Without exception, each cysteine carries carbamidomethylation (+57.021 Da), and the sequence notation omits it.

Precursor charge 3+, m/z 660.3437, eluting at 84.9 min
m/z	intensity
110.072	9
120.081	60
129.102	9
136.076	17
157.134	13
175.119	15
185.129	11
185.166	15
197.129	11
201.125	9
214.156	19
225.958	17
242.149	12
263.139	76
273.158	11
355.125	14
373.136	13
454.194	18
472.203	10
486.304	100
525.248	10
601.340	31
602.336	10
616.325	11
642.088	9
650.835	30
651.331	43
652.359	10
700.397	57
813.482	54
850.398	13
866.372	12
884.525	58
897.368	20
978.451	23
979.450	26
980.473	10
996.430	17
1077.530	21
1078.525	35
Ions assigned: y(4) = 486.304, F immonium = 120.081, y(8) = 884.525, y(6) = 700.397, y(7) = 813.482, b(7) = 897.368, b(4)-H2O = 454.194, Y immonium = 136.076, b(8) = 996.430, y(1) = 175.119, b(3)-H2O = 355.125, b(3) = 373.136, int AI-CO = 157.134, int AI = 185.129, b(4) = 472.203
Candidate: ENEVFYDVVAIVDPLTR
Match probability: 0.99
Mods: none
Chemical formula: C90H139N21O29
Intensity explained: 50%
Bonds covered: 9 of 16

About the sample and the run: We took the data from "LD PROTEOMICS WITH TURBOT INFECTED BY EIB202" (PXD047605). The biological material was derived from Scophthalmus maximus. Recorded for this sample: material: liver lipid droplets; time: 48 hours post-injection; treatment: PBS injection (control). Proteins were subjected to digestion with trypsin. Precursors were fragmented using HCD; instrument: Q Exactive HF.